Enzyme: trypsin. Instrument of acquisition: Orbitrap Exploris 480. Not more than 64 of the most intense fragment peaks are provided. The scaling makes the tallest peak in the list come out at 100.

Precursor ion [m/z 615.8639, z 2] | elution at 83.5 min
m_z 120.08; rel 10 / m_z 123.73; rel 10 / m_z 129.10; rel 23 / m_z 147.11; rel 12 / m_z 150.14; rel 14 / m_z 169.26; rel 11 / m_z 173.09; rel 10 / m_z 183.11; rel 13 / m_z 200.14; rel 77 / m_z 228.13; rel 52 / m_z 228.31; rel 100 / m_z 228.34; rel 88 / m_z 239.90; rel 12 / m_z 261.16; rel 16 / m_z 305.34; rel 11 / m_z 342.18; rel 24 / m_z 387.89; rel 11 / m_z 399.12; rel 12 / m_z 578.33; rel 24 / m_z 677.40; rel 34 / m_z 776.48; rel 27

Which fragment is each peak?
147.11 (y1+ +K); 261.16 (y2+ +N); 578.33 (y5+ +FGI); 677.40 (y6+ +V); 776.48 (y7+ +V); 228.13 (b2+ +NL); 342.18 (b3+ +N); 129.10 (y1-H2O+); 200.14 (a2+); 120.08 (Imm-F)

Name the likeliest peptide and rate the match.
#1 NLNIVVFGINK (very high, 99%)